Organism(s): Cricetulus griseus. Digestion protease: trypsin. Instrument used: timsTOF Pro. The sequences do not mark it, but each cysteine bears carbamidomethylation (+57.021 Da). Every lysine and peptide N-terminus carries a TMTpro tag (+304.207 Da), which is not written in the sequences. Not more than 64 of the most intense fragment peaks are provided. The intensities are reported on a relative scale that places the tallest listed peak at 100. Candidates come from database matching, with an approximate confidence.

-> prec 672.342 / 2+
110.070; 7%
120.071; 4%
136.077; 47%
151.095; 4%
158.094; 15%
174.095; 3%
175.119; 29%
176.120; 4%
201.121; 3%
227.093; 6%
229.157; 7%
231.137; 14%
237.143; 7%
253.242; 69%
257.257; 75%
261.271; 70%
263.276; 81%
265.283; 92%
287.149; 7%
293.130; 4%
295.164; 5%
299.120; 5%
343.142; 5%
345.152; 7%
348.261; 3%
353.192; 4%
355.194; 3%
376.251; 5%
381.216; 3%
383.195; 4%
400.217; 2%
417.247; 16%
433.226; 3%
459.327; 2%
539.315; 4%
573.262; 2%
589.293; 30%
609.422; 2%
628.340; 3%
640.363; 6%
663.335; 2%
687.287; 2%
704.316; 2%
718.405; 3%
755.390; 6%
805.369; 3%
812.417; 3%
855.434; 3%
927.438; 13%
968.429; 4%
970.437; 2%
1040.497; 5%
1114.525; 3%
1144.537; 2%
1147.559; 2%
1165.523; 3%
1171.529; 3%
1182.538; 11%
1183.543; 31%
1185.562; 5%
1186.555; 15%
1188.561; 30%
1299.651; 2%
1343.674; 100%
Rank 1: AYTDGDLER
Match confidence: 0.99
Elemental formula: C51[13C]7H91N13[15N]2O21 | Theoretical neutral mass: 1342.6689 Da | Matched intensity: 32% | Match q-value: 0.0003 | Peptide ends: one end was not made by the enzyme | Residues the ladder does not order: L7-E8
Identified fragments:
imm Y	136.077
y1-NH3	158.094
y1	175.119
y1+i	176.120
a1	348.261
b1	376.251
y3-NH3	400.217
y3	417.247
b2	539.315
y5	589.293
b3	640.363
precursor-H2O^2	663.335
y6	704.316
b4	755.390
y7	805.369
b5	812.417
b6	927.438
y8	968.429
precursor	1343.674